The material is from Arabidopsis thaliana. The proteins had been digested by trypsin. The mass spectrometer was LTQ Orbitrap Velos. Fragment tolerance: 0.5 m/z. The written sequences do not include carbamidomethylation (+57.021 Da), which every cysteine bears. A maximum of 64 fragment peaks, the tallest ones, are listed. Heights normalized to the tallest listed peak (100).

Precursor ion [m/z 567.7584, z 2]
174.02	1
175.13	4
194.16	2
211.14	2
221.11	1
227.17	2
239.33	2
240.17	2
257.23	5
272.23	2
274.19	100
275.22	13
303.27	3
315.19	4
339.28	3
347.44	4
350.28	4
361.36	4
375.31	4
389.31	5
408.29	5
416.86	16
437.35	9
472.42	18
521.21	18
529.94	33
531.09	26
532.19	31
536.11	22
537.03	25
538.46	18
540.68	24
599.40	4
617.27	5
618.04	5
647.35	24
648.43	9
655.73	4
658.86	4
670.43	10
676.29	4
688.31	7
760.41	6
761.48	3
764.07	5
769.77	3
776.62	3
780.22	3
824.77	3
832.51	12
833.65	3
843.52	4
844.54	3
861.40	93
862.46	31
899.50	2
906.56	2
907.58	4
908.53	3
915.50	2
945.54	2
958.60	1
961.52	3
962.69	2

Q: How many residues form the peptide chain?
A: 9 residues.

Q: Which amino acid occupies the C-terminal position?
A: That is arginine (R).

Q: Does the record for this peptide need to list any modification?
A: Yes, the peptide bears an acetaldehyde adduct on the N-terminus and oxidation on M1.

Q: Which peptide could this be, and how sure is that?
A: (+26.02)-M(+15.99)EGKEEDVR
Match probability: 90%

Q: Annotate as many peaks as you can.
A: 175.13 [y1], 257.23 [y2-NH3], 274.19 [y2], 303.27 [b2], 389.31 [y3], 416.86 [y7^2+], 472.42 [y8-H2O^2+ or b8-NH3^2+], 599.40 [b5-H2O], 617.27 [b5], 647.35 [y5], 648.43 [y5 13C], 832.51 [y7], 833.65 [y7 13C], 843.52 [b7-H2O], 861.40 [b7], 862.46 [b7 13C], 961.52 [y8]

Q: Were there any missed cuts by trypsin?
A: 1 altogether: after K4.

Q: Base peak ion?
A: m/z 274.19: y2, the last 2 residues (VR), charge 1+.

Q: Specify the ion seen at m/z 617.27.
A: m/z 617.27 is due to b5, that is, the first 5 residues (MEGKE), charge 1+.